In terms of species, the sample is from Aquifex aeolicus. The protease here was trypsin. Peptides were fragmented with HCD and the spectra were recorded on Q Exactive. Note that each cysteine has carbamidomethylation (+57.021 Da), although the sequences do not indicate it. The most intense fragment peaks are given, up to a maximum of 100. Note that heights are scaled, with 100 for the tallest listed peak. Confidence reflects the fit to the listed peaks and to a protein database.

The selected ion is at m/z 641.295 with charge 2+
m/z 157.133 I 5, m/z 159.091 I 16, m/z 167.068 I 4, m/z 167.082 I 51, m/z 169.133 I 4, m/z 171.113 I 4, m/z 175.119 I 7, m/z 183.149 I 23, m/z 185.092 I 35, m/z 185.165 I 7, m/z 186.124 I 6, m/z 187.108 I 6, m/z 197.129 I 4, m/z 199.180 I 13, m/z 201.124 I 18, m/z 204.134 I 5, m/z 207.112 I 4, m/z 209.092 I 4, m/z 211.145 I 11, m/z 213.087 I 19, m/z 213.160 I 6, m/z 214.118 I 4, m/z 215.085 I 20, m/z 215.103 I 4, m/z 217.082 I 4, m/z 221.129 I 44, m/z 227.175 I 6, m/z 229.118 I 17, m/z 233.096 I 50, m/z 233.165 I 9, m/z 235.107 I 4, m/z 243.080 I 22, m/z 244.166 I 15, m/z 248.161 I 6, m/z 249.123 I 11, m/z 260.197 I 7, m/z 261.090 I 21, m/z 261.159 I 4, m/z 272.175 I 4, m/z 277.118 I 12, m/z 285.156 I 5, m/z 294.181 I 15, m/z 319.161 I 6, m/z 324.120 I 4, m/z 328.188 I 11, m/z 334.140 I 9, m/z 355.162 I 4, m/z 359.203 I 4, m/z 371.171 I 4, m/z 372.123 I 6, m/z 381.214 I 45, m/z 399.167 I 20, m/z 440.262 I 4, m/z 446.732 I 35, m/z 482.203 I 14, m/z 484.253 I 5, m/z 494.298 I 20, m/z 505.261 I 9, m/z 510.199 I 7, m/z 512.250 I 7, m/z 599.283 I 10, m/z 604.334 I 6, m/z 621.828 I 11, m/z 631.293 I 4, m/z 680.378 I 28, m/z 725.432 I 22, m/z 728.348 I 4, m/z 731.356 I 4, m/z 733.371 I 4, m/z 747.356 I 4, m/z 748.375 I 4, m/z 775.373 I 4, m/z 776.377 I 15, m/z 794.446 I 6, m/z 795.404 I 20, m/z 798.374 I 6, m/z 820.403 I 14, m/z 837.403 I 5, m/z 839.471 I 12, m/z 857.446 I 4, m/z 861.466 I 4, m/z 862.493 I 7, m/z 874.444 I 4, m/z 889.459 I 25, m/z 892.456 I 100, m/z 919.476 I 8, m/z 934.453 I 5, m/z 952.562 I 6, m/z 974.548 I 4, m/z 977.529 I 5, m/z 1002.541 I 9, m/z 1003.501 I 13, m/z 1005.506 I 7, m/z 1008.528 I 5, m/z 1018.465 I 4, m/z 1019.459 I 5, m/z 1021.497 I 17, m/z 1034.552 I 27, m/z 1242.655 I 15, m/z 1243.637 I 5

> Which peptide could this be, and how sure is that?
EMEPDWISFK 99%

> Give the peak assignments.
294.181 [y2], 381.214 [y3], 494.298 [y4], 680.378 [y5], 795.404 [y6], 892.456 [y7], 446.732 [y7²⁺], 1021.497 [y8], 261.090 [b2], 874.444 [y7-H2O], 243.080 [b2-H2O], 372.123 [b3-H2O], 233.096 [a2], 399.167 [internal PDW], 512.250 [internal PDWI], 599.283 [internal PDWIS], 159.091 [imm(W)]

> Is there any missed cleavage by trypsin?
Missed cleavages: none.

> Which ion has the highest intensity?
You are looking at y7 at m/z 892.456, which corresponds to the last 7 residues (PDWISFK), charge 1+.

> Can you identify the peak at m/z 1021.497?
The ion observed at m/z 1021.497 is y8. It represents the last 8 residues (EPDWISFK), charge 1+.

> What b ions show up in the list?
b2.